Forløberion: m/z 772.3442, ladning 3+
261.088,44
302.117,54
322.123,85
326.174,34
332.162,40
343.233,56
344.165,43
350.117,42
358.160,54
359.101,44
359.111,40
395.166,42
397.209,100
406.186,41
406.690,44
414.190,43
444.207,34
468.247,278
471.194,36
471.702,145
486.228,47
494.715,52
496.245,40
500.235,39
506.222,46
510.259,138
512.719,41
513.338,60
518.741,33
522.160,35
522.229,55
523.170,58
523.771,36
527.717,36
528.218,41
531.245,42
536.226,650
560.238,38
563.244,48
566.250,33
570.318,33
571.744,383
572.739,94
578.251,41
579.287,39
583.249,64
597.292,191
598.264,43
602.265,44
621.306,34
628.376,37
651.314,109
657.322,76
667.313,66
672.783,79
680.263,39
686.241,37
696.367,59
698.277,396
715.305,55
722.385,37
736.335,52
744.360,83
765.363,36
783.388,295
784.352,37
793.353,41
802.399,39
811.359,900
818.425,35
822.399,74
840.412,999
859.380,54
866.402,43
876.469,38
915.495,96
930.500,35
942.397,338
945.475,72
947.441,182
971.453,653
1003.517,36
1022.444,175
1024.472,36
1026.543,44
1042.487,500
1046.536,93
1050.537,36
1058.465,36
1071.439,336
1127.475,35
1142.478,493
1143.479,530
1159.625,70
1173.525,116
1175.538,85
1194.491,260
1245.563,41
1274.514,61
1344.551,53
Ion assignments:
  414.190 y8^2
  942.397 y9 +D
  471.702 y9^2
  1071.439 y10 +E
  536.226 y10^2
  1344.551 y12 +SW
  672.783 y12^2
  358.160 b3 +LED
  971.453 b7
  486.228 b7^2
  527.717 y10-17^2
  528.218 y10-17^2 13C
ID: LEDFYRFSWEDGM[Oxidation]TNGFGK - fairly high
Mods: oxidation on M13 | Elemental formula: C105H143N25O33S | Intensity explained: 21% | Cleavages seen: 5 of 18 | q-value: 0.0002 | Protein: Isoform 2 of Bromodomain and PHD finger-containing protein 3 (BRPF3, Q9ULD4-2)

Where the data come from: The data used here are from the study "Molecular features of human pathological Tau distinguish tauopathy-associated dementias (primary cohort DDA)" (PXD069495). Sample from Homo sapiens. The sample: material: cerebral cortex; clinical group: Alzheimer disease; extract: sarkosyl-insoluble fraction. Cleaved with trypsin. Data acquired on timsTOF Pro.